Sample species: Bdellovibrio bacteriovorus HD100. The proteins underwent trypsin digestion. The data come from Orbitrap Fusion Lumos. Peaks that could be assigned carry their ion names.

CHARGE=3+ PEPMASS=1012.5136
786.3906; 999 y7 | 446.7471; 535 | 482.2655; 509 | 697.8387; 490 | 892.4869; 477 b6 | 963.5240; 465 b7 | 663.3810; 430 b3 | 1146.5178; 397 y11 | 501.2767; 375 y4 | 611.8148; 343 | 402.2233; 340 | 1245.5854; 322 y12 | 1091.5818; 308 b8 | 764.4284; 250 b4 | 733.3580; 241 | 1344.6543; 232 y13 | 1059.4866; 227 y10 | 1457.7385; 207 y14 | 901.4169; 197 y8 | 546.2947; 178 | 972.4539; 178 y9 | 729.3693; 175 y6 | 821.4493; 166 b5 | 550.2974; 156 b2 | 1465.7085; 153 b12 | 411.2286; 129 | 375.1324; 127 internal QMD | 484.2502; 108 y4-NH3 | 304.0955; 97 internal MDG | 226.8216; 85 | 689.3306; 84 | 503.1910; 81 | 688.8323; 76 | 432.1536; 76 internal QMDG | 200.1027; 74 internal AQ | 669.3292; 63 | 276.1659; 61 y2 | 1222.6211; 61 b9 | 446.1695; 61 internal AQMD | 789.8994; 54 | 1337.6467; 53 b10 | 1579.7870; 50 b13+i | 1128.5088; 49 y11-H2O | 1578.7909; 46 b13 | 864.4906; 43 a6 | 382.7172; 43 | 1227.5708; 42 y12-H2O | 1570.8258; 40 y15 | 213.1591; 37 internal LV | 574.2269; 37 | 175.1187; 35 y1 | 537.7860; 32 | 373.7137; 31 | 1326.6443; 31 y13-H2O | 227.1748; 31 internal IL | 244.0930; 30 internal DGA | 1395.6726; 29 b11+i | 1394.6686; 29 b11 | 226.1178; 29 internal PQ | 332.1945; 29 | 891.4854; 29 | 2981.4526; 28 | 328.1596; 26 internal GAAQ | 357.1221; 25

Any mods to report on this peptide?
Yes (a TMTpro tag on the N-terminus).

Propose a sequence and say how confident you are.
  [TMTpro]-NMITGAAQMDGAILVVSSADGPMPQTR, 99%

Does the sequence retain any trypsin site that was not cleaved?
Missed sites: 0.